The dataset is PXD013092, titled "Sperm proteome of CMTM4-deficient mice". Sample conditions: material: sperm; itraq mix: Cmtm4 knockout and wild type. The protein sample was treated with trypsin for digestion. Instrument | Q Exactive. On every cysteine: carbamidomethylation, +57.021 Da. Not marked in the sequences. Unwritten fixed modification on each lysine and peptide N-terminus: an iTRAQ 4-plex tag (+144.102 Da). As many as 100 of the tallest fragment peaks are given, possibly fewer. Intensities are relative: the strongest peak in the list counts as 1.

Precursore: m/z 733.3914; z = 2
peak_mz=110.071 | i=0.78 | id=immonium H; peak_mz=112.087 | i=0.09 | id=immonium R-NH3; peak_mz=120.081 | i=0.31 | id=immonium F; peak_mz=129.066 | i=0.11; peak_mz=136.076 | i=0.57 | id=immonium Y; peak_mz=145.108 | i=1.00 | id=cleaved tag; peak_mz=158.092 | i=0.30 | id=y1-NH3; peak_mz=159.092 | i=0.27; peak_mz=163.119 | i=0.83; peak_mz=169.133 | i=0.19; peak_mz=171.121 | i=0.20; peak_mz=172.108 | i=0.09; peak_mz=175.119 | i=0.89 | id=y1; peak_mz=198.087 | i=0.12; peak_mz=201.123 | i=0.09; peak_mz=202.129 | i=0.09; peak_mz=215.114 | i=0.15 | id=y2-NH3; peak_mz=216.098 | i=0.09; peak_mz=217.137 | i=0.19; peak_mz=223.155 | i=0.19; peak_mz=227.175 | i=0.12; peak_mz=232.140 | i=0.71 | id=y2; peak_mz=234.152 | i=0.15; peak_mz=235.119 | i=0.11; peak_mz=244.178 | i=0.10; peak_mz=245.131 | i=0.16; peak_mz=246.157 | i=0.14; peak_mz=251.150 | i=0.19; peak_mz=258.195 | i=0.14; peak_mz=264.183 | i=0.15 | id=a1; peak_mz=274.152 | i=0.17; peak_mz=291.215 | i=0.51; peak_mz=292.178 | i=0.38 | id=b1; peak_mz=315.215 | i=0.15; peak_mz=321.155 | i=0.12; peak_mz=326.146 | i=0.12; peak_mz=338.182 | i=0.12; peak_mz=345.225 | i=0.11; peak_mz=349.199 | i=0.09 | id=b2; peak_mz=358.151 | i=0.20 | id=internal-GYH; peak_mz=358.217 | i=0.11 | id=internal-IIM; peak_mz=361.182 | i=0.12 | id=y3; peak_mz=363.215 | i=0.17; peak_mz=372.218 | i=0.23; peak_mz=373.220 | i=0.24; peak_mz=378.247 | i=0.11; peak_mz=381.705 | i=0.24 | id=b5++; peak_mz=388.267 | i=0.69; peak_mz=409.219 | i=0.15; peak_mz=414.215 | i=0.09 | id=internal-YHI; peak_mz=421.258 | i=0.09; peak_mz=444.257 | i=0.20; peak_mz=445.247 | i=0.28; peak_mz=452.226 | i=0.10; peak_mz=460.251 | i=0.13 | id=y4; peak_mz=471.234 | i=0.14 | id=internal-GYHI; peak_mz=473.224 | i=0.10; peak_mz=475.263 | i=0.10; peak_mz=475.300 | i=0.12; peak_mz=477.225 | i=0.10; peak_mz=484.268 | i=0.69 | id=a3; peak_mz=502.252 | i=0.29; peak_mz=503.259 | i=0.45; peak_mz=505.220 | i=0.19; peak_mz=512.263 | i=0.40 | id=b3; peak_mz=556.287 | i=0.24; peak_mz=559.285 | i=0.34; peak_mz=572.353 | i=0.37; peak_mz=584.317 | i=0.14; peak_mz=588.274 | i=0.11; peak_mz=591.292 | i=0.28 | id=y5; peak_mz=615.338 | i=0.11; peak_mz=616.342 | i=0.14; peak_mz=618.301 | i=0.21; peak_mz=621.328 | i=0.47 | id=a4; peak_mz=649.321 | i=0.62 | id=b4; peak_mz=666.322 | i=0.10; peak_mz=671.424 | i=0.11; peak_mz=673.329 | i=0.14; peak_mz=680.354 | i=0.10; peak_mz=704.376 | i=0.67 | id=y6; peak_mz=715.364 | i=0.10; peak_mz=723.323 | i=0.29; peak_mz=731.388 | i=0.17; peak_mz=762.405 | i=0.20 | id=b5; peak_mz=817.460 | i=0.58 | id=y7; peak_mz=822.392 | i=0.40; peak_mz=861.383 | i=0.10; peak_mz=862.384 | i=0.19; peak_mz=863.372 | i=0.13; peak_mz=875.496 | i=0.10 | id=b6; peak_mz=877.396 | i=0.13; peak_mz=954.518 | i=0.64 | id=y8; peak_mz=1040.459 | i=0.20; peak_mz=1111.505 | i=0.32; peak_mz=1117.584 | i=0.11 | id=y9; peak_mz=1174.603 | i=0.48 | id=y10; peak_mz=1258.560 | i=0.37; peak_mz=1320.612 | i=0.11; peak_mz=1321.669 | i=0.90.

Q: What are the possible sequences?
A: {"FGYHIIMVEGR": "99%"}

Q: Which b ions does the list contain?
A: b1, b2, b3, b4, b5 and b6.